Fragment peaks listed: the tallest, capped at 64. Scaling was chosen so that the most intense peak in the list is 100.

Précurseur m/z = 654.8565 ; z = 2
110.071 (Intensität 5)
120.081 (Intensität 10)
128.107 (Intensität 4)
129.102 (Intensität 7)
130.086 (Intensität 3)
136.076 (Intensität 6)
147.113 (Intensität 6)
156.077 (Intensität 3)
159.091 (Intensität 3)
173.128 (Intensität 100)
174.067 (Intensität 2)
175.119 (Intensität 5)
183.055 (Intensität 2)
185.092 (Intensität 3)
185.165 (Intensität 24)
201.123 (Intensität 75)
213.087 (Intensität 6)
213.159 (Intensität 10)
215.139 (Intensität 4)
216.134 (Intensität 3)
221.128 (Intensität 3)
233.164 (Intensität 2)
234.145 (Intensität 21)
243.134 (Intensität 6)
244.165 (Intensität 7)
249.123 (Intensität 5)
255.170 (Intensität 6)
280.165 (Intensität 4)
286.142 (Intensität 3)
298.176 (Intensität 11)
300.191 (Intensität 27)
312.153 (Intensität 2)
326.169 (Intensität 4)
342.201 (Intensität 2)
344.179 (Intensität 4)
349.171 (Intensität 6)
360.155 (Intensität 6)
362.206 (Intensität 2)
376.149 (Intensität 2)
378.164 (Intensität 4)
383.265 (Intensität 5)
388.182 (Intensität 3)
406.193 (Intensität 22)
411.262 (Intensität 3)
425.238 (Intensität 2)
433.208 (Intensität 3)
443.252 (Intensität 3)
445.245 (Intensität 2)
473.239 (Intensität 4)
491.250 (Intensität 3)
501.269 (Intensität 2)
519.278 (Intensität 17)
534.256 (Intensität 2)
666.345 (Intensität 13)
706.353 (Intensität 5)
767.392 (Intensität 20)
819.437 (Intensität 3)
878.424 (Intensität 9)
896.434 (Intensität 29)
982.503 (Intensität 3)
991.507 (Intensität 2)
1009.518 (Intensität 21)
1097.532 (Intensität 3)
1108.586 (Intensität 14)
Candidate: SIVIETFLGDSK, almost certain, 99%
Elemental formula: C59H97N13O20; Theoretical neutral mass: 1307.6973 Da; Mass error: +0.9 ppm; Measured neutral mass: 1307.698 Da; Order taken from the database: S1-I2
Fragment ions: a2 = 173.128 | b2 = 201.123 | y8 = 896.434 | b3 = 300.191 | IV-CO internal = 185.165 | y4 = 406.193 | y9 = 1009.518 | y2 = 234.145 | y7 = 767.392 | y5 = 519.278 | y10 = 1108.586 | y6 = 666.345 | F immonium = 120.081 | IV internal = 213.159 | y8-H2O = 878.424 | y1-H2O = 129.102 | ETF-H2O internal = 360.155 | y3 = 349.171 | y1 = 147.113 | IE internal = 243.134 | TF internal = 249.123 | IE-CO internal = 215.139 | IET-H2O internal = 326.169 | IET internal = 344.179 | ETF internal = 378.164 | FLGD internal = 433.208 | IETF internal = 491.250 | y2-H2O = 216.134 | VIET internal = 443.252 | y4-H2O = 388.182 | y1-NH3 = 130.086 | TF-CO internal = 221.128 | y9-H2O = 991.507 | TFL internal = 362.206 | VIE internal = 342.201 | y5-H2O = 501.269

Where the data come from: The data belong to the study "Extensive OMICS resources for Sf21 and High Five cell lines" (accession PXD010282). Species in the dataset: Spodoptera frugiperda and Trichoplusia ni. The sample: strain: Sf21; material: cells; extract: tryptic peptides, high pH reversed-phase prefractionated; method: MaxQuant Andromeda peak list, HCD FTMS. Protease used: trypsin. Fragment m/z values are singly charged equivalents where a charge could be assigned, and as recorded otherwise.